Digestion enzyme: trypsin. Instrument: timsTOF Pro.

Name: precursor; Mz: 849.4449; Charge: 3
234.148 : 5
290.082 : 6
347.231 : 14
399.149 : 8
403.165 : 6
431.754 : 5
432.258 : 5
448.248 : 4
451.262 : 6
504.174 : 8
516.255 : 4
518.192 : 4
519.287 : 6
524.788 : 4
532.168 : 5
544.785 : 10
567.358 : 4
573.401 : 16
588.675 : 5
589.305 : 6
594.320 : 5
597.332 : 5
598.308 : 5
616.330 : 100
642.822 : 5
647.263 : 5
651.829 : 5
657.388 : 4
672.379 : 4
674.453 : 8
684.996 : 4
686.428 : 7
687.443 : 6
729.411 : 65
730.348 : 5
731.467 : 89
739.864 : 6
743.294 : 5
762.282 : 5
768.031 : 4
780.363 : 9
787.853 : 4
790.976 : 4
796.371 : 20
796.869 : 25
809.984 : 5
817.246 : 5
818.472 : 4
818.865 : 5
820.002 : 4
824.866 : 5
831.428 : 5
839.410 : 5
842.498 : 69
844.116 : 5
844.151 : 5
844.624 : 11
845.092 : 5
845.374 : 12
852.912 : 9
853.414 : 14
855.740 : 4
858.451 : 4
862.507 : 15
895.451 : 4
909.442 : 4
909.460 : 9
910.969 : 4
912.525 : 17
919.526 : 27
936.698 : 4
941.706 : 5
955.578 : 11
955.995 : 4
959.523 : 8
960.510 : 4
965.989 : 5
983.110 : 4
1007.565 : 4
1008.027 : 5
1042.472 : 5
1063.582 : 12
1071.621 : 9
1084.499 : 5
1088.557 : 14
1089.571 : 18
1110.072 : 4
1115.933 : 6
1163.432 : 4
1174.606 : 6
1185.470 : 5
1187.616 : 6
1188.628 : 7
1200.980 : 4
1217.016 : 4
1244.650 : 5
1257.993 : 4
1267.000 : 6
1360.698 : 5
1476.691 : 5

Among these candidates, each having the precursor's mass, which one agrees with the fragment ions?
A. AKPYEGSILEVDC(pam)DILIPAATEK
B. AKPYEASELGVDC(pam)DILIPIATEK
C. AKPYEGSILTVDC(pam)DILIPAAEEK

The answer is A. Matching the b and y ions to the spectrum gives 19 for A, 2 for B and 3 for C.

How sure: 0.99
Fragment matches:
mz,ion
448.248,y4
519.287,y5
616.330,y6
729.411,y7
842.498,y8
955.578,y9
1244.650,y11
589.305,b5
959.523,b9
1088.557,b10
544.785,b10++
1187.616,b11
594.320,b11++
651.829,b12++
1476.691,b13
796.371,b14++
852.912,b15++
909.460,b16++
965.989,b17++
598.308,y6-H2O
642.822,b12-H2O++
730.348,b13-NH3++
787.853,b14-NH3++
403.165,internal C(pam)DI
504.174,internal VDC(pam)D
518.192,internal EVDC(pam)
796.869,b14++ M+1
853.414,b15++ M+1
1188.628,b11 M+1